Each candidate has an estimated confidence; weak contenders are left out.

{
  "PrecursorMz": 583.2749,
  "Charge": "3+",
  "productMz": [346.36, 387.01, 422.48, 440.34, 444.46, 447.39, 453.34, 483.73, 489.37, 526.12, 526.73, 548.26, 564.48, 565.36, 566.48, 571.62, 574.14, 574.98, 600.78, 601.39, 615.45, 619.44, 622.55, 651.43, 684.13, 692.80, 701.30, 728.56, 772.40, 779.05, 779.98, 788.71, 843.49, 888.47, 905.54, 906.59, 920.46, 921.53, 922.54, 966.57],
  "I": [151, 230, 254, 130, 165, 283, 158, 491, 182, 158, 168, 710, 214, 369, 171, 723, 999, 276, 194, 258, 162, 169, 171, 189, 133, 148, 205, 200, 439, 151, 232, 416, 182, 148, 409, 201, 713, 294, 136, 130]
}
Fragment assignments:
346.36  y3
447.39  y4
548.26  y5
619.44  y6
905.54  y9
453.34  y9 2+
788.71  y16 2+
701.30  b7
772.40  b8
843.49  b9
422.48  b9 2+
565.36  b12 2+
600.78  b13 2+
651.43  b14 2+
728.56  b16-H2O 2+
906.59  y9 isotope
Call: TAQDAVDAAGDNATTAQK (confidence 90%)
Mods: none; Calculated monoisotopic mass: 1746.8020 Da; Error: +0.5 ppm; Matched intensity: 41%; Cleavages seen: 8 of 17; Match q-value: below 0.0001; Neutral mass: 1746.803 Da; Order not shown by the fragments: T1-A2, Q3-D7, G10-N12, A16-K18

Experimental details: The study covers Bathymodiolus thermophilus and Bathymodiolus azoricus. The sample: material: gill tissue. The digest was prepared with trypsin. Fragments were measured at unit resolution, so match them within 0.5 m/z.